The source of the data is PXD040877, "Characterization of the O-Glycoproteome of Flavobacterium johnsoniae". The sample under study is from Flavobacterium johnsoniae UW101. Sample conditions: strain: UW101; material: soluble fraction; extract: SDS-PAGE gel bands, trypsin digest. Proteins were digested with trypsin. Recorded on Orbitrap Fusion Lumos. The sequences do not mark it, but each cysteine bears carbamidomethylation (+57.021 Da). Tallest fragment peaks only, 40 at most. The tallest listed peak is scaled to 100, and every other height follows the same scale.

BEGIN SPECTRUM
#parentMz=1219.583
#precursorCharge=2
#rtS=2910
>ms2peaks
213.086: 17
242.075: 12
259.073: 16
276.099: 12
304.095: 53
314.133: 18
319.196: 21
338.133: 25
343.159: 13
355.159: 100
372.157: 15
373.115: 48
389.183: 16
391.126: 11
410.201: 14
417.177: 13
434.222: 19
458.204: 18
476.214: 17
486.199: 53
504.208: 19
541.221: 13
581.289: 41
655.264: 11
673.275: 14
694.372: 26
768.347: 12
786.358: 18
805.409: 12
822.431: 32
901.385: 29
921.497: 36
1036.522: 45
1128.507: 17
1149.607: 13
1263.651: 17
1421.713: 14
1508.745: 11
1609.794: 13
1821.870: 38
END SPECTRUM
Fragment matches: y3 +TAK (319.20) | y4 +D (434.22) | y5 +F (581.29) | y6 +I (694.37) | y7 +Q (822.43) | y8 +V (921.50) | y9 +D (1036.52) | y10 +I (1149.61) | y11 +N (1263.65) | y13 +GT (1421.71) | y14 +S (1508.75) | y15 +T (1609.79) | y15^2 (805.41) | y17 +PD (1821.87) | b3 +N(+0.98)GM (304.10) | b4 +I (417.18) | b5 +S (504.21) | b5-H2O (486.20) | a3 (276.10) | a4 (389.18) | a5 (476.21) | int. PD (213.09) | int. PDT (314.13) | int. NID (343.16)
Candidates:
#1 N(+0.98)GMISLPDTSGTNIDVQIFDTAK - 0.95
PTMs: deamidation on N1
Calculated monoisotopic mass: 2437.1683 Da
Intensity explained: 60%
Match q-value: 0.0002
Species: Flavobacterium johnsoniae
Precursor neutral mass: 2437.151 Da
Residues whose order the peaks leave open: N1-M3, P7-D8, G11-T12, T21-K23